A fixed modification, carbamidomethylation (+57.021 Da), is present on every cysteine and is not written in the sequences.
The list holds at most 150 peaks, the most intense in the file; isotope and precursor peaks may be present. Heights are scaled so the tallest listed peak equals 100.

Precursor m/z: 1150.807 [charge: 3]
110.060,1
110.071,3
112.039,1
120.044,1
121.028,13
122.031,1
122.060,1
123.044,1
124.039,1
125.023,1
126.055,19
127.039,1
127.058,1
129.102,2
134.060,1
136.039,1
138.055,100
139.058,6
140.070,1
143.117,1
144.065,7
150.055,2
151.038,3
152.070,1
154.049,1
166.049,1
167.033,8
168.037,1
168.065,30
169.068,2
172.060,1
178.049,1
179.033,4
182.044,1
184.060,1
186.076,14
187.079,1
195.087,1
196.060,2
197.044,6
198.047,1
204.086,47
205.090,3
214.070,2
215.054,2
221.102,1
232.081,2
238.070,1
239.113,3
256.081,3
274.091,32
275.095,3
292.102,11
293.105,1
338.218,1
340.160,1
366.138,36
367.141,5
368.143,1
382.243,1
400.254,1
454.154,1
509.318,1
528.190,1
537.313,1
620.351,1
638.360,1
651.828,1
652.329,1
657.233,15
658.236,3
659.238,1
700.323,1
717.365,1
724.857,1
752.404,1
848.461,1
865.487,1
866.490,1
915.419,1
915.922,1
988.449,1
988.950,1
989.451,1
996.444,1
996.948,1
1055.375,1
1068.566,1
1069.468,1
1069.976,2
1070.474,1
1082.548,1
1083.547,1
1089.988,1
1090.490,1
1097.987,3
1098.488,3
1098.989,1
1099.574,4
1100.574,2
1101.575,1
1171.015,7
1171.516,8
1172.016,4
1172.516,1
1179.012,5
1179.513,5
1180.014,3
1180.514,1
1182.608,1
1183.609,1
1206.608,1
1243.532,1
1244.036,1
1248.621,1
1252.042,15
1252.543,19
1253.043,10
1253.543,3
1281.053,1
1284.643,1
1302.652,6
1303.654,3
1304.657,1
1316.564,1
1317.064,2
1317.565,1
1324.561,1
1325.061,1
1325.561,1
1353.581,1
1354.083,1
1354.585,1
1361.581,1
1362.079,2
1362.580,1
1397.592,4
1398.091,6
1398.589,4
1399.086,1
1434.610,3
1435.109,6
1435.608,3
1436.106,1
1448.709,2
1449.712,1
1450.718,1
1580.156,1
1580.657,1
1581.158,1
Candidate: unidentified
Observed mass: 3449.399 Da

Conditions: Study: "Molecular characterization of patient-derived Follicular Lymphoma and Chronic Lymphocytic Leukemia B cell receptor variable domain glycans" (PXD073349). The material is from Homo sapiens. Sample details: material: B cell receptor immunoglobulin (gel band); isotype: IgM. Proteins were digested with Glu-C. Spectra were acquired on Orbitrap Exploris 480.